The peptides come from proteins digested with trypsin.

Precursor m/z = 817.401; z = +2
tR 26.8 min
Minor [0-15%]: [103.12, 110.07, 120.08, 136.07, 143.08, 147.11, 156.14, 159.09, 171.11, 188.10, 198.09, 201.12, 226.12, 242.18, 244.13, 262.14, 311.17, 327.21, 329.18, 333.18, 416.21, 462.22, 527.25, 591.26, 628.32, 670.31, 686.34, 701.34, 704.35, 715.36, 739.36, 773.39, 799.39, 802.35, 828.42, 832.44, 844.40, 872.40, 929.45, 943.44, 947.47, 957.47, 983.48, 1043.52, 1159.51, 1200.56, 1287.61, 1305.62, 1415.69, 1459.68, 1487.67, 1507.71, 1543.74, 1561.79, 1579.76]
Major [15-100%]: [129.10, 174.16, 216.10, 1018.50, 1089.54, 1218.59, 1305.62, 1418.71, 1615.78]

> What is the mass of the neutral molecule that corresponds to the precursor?
Take the m/z, subtract 1.00728, multiply what remains by 2, and you get 1632.787 Da.

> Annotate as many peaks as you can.
129.10 = y1-H2O, 147.11 = y1, 188.10 = a2, 198.09 = b2-H2O, 216.10 = b2, 244.13 = y2-H2O, 262.14 = y2, 311.17 = b3-H2O, 329.18 = b3, 333.18 = y3, 416.21 = b4, 462.22 = y4, 527.25 = b5-H2O, 591.26 = y5, 670.31 = b7-NH3, 686.34 = y6-H2O, 701.34 = y13-NH3++, 704.35 = y6, 802.35 = b8, 832.44 = y7, 929.45 = y8-H2O, 947.47 = y8, 1018.50 = y9, 1043.52 = b10, 1089.54 = y10, 1200.56 = y11-H2O, 1218.59 = y11, 1287.61 = y12-H2O, 1305.62 = y12, 1418.71 = y13, 1459.68 = a14, 1487.67 = b14

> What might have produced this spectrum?
NTLSEAADKIEEADK
Conf.: firm, 99%